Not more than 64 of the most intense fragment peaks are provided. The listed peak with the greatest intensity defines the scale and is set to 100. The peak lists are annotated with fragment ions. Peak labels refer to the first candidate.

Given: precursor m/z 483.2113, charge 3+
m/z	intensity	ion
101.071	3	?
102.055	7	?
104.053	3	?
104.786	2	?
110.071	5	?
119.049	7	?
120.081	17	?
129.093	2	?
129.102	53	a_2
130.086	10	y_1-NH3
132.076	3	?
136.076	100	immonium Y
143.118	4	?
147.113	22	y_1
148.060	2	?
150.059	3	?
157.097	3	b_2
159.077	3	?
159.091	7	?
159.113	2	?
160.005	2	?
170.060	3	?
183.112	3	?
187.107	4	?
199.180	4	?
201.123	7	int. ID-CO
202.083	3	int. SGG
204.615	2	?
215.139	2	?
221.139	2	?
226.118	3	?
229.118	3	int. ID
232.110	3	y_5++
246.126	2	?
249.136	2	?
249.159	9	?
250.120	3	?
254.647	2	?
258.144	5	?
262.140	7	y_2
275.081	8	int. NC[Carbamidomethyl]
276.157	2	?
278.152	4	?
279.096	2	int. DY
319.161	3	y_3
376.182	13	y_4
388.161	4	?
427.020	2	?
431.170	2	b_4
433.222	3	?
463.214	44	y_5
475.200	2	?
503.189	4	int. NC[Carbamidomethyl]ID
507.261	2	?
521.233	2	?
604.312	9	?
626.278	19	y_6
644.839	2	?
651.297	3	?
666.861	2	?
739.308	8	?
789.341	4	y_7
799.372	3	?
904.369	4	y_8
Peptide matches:
- GVNC[Carbamidomethyl]IDYYSGGDK, 99%
Modified residues: carbamidomethylation on C4
Formula: C61H90N16O23S
Theoretical neutral mass: 1446.6085 Da
Intensity explained: 65%
Cleavages seen: 10 of 12
From protein: Coatomer subunit beta' (COPB2, P35606)
Neutral mass: 1446.612 Da

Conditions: Taxonomy: Homo sapiens. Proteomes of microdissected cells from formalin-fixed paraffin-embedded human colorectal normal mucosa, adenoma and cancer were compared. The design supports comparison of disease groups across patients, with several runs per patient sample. Conditions of this sample: material: colorectal tissue, microdissected cells (FFPE); clinical group: cancer. The digest was prepared with trypsin. Fragmented by HCD.